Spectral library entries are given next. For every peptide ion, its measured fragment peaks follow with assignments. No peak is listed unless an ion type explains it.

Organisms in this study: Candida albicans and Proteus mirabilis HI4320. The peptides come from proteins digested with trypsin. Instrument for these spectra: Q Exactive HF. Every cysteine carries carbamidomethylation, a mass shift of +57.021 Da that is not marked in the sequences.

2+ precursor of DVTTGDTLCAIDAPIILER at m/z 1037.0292
175.120	40	y1
183.149	13	internal-PI-28
185.092	18	internal-TT-18
187.108	32	a2
197.128	9	internal-TL-18
201.123	11	internal-VT
203.102	9	internal-TT
211.144	14	internal-PI
215.103	18	b2
215.139	12	internal-TL
217.082	12	internal-DT
229.117	8	internal-ID
243.134	13	internal-LE
274.102	15	internal-TGD
298.141	19	b3-18
304.161	10	y2
316.151	8	b3
375.150	30	internal-TTGD
399.186	19	b4-18
417.246	20	y3
530.327	8	y4
740.464	41	y6
811.504	100	y7
926.539	43	y8
1039.607	31	y9
1110.653	39	y10
1270.684	42	y11
1383.750	16	y12
Chance of being right: 99%

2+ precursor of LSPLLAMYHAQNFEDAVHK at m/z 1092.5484
129.102	25	y1-18
130.086	8	y1-17
136.076	22	immonium Y
147.113	17	y1
173.128	8	a2
201.124	11	b2
266.161	65	y2-18
280.167	34	b3-18
284.172	100	y2
298.176	41	b3
308.170	10	internal-AVH
324.228	46	internal-PLL
372.168	7	internal-YHA
393.251	8	b4-18
395.264	35	internal-PLLA
411.260	32	b4
432.171	7	internal-MYH
454.277	23	y4
503.207	7	internal-AMYH
524.347	13	b5
526.307	15	internal-PLLAM
569.307	15	y5
577.371	13	b6-18
595.386	29	b6
959.446	15	y8
1026.539	8	b9
1070.494	7	y9-17
1087.519	11	y9
1158.543	27	y10
1295.606	24	y11
1458.673	17	y12
1660.753	17	y14
Chance of being right: 99%

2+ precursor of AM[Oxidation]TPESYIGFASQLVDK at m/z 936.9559
120.081	22	immonium F
129.102	15	y1-18
130.086	14	y1-17
136.076	13	immonium Y
147.113	27	y1
155.082	23	b2-64
171.113	10	internal-IG
181.097	8	internal-TP-18
199.107	42	internal-TP
205.097	6	internal-GF
216.097	14	internal-SQ
219.080	100	b2
227.103	46	internal-PE
242.151	5	internal-QL
244.129	7	y2-18
249.090	12	internal-M[Oxidation]T
256.129	40	b3-64
262.140	53	y2
276.134	9	internal-GFA
287.134	10	internal-ASQ
296.122	14	internal-PES-18
302.116	16	b3-18
310.141	22	internal-TPE-18
314.135	36	internal-PES
320.127	39	b3
328.150	7	internal-TPE
329.182	15	internal-SQL
361.210	32	y3
400.218	10	internal-ASQL
415.182	6	internal-TPES
474.291	39	y4
477.197	26	internal-PESY
585.320	8	y5-17
590.279	9	internal-PESYI
602.348	11	y5
689.385	42	y6
760.417	30	y7
778.297	8	b7-18
907.480	16	y8
946.486	6	y9-18
964.509	87	y9
1077.591	36	y10
1240.650	14	y11
1327.675	19	y12
1535.769	8	y14-18
1553.767	23	y14
Chance of being right: 99%

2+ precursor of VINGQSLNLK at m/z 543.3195
129.102	100	y1-18
130.087	44	y1-17
147.113	58	y1
185.165	88	a2
213.160	19	b2
260.197	9	y2
297.156	10	internal-SLN-18
310.175	13	b3-17
315.168	15	internal-SLN
357.213	12	y3-17
374.241	20	y3
487.324	8	y4
574.356	14	y5
856.446	8	y8-17
857.455	8	y8-17 13C
873.477	24	y8
Chance of being right: 99%